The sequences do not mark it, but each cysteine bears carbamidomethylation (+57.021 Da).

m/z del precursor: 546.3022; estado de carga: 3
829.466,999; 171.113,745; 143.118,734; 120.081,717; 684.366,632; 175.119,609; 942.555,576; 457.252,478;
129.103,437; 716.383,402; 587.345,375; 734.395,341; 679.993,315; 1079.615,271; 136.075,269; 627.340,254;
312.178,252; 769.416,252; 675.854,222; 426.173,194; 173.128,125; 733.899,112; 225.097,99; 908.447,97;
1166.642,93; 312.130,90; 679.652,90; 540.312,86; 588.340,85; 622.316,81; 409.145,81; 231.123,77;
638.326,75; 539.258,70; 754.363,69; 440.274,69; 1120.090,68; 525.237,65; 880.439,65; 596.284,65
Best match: VAVNSSHILEFKHR (near certain)
Modified residues: none
Elemental formula: C73H117N23O20
Calculated monoisotopic mass: 1635.8845 Da
Error: +0.2 ppm
Matched intensity: 72%
Bond coverage: 13 of 13
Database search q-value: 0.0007
From protein: Galectin (LEG3, B5X815)
Location: 232-245
Organism: Salmo salar
Measured neutral mass: 1635.885 Da
Peak annotations: y1 (175.12); y2 (312.18); y3 (440.27); y4 (587.35); y5 (716.38); y6 (829.47); y7 (942.56); y8 (1079.62); y8++ (540.31); y9 (1166.64); y10++ (627.34); y11++ (684.37); y12++ (733.90); y13++ (769.42); b2 (171.11); y11-NH3++ (675.85); a2 (143.12); SH internal (225.10); SSH internal (312.13); NSSH internal (426.17); immonium F (120.08)

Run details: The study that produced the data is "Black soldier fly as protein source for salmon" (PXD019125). This one is from Salmo salar. Recorded for this sample: material: skin mucus; time: 7 weeks of feeding. Proteolysis was carried out with trypsin. Note that the data were acquired on Q Exactive with HCD fragmentation.